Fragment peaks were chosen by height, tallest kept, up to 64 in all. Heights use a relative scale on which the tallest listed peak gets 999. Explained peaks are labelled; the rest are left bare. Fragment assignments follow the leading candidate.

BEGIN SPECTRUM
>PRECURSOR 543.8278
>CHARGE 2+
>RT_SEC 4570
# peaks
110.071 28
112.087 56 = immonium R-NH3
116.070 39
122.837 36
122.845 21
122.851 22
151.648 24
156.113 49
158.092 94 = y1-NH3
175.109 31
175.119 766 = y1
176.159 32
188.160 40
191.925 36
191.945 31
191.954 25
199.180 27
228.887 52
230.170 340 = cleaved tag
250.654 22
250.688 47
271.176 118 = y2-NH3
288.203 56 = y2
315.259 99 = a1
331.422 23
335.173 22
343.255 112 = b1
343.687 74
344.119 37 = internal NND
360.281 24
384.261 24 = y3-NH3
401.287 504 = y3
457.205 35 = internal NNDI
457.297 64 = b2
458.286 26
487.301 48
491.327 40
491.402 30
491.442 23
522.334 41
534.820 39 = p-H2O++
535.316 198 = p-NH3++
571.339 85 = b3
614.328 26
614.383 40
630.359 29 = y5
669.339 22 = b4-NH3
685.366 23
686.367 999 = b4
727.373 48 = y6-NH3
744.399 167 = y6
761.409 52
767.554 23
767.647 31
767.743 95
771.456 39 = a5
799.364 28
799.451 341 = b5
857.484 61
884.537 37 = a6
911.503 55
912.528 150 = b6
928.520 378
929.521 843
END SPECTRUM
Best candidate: [+229.1629]-INNDILR
ID confidence: very high, 99%
Mods: a TMT 6/10/11-plex tag on the N-terminus | Molecular formula: C44[13C]4H84N13[15N]O14 | Mass error: +1.3 ppm | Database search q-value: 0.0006 | From protein: Small ribosomal subunit protein bS6 (rpsF, A0A0E3CMN4) | Position in protein: 84-90 | Observed mass: 1085.641 Da | Order taken from the database: none

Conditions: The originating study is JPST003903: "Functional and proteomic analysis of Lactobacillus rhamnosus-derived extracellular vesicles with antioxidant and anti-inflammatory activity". The origin of the sample is Lacticaseibacillus rhamnosus. The sample: strain: BS-Pro-8 (KCTC 15876BP); material: bacterial vesicles (extracellular vesicles and cell-derived vesicles, pooled); method: TMT 6-plex, nano-LC C18, Orbitrap Exploris 480; tmt channels: extracellular vesicles and cell-derived vesicles. Proteolysis was carried out with trypsin. Fragmented by HCD.